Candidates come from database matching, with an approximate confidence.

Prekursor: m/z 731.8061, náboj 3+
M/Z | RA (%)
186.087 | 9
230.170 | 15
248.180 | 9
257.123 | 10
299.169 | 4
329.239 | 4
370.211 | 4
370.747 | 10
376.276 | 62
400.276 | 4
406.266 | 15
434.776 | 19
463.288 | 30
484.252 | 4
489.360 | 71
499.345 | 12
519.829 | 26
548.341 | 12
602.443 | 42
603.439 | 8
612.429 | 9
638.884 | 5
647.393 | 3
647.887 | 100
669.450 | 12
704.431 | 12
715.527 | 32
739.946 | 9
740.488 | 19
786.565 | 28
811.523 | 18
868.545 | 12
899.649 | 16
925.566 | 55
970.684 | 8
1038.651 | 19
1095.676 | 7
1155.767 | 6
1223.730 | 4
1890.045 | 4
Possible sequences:
#1 [TMT6plex]-VAVLGAAGGIGQALALLLK[TMT6plex] (90%)
Calculated monoisotopic mass: 2192.4026 Da | Mass error: -2.8 ppm | Intensity explained: 64% | Bond coverage: 18 of 18 | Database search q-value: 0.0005 | Observed mass: 2192.396 Da | Residues whose order the peaks leave open: none
Peak annotations:
376.28,y1
489.36,y2
602.44,y3
715.53,y4
786.57,y5
899.65,y6
970.68,y7
1155.77,y9
329.24,b1
400.28,b2
499.35,b3
612.43,b4
669.45,b5
740.49,b6
811.52,b7
868.55,b8
925.57,b9
1038.65,b10
1095.68,b11
1223.73,b12
186.09,int(GQ)
257.12,int(GQA)
299.17,int(IGQ)
370.21,int(IGQA)
230.17,cleaved tag

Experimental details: Protein cleavage by trypsin. Fragmentation | HCD.